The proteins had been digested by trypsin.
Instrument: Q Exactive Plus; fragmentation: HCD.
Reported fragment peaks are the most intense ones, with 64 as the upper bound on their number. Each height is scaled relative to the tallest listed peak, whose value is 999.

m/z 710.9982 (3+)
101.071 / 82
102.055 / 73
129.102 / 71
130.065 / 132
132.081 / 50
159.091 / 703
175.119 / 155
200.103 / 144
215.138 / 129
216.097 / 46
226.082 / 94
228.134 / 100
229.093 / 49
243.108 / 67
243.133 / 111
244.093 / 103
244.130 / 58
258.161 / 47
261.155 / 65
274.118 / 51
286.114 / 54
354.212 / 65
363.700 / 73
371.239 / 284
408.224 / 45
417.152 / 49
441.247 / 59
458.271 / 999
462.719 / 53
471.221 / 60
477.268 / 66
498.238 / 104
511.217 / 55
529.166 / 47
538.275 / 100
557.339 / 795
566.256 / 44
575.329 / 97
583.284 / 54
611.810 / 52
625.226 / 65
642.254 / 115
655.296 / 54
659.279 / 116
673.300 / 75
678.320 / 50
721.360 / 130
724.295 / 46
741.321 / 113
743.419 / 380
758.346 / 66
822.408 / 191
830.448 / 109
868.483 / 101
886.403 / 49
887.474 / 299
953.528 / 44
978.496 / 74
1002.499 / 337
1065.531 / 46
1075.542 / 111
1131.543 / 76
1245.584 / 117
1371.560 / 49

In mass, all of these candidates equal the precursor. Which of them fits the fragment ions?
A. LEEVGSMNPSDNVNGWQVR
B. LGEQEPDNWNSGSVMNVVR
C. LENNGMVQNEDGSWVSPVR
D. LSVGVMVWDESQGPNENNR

Option C, LENNGMVQNEDGSWVSPVR. Per candidate, the matched b and y ions number 2 for A, 1 for B, 15 for C and 1 for D.

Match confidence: 0.99
Assignments: y1 175.119, y3 371.239, y4 458.271, y5 557.339, y6 743.419, y7 830.448, y8 887.474, y9 1002.499, y10 1131.543, y11 1245.584, y18^3 673.300, b2 243.133, b4 471.221, b6 659.279, b7 758.346, b8 886.403, y3-NH3 354.212, y4-NH3 441.247, y6-NH3^2 363.700, y12-H2O^2 678.320, b5-NH3 511.217, b6-NH3 642.254, b7-NH3 741.321, a2 215.138, int. EN-CO 216.097, int. EN-H2O 226.082, int. VQ 228.134, int. NN 229.093, int. QN 243.108, int. EN 244.093, int. SW 274.118, int. NNG 286.114, int. NNGM 417.152, immonium Q 101.071, immonium E 102.055, immonium W 159.091